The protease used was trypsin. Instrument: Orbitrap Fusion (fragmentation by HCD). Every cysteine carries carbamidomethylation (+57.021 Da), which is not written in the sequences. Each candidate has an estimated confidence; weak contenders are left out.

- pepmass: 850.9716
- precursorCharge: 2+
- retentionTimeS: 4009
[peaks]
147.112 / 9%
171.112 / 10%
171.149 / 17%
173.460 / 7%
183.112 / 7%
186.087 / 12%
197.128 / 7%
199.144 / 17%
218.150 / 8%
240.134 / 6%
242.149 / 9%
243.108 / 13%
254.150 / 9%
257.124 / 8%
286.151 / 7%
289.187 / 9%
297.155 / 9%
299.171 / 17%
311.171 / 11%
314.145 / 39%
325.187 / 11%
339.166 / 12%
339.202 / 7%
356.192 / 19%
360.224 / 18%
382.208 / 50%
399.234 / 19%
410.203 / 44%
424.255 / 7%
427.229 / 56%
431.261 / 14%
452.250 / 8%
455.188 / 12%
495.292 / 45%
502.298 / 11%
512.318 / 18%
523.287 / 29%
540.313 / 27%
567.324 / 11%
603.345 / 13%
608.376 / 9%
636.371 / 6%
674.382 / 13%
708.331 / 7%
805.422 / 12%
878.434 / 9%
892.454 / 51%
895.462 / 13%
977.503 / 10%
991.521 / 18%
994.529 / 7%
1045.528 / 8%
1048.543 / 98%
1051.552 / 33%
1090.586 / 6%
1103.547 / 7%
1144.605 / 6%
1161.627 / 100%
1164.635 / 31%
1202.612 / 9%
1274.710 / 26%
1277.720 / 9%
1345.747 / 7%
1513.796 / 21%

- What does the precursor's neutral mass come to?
  Applying (m/z − 1.00728) × 2 yields 1699.929 Da.

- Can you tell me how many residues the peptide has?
  The peptide is 19 residues long.

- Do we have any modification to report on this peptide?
  No, nothing to report.

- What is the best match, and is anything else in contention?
  LGANAILGVSMATAAAAAK 0.99

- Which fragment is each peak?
  * 1161.627 = y13
* 1048.543 = y12
* 427.229 = b5
* 892.454 = y10
* 410.203 = b5-NH3
* 314.145 = internal GANA
* 523.287 = b6-NH3
* 540.313 = b6
* 1274.710 = y14
* 1513.796 = y17-NH3
* 356.192 = b4
* 399.234 = a5
* 991.521 = y11
* 512.318 = a6
* 360.224 = y4
* 299.171 = internal NAI
* 431.261 = y5
* 243.108 = internal GAN
* 603.345 = y7
* 674.382 = y8
* 339.166 = b4-NH3
* 186.087 = internal AN
* 805.422 = y9
* 502.298 = y6
* 171.112 = b2
* 242.149 = b3
* 289.187 = y3
* 147.112 = y1
* 218.150 = y2
* 257.124 = internal ANA
* 1345.747 = y15
* 636.371 = b7-NH3
* 1144.605 = y13-NH3

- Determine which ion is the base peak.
  The peak at m/z 1161.627 is the ion y13, which here means the last 13 residues (LGVSMATAAAAAK), charge 1+.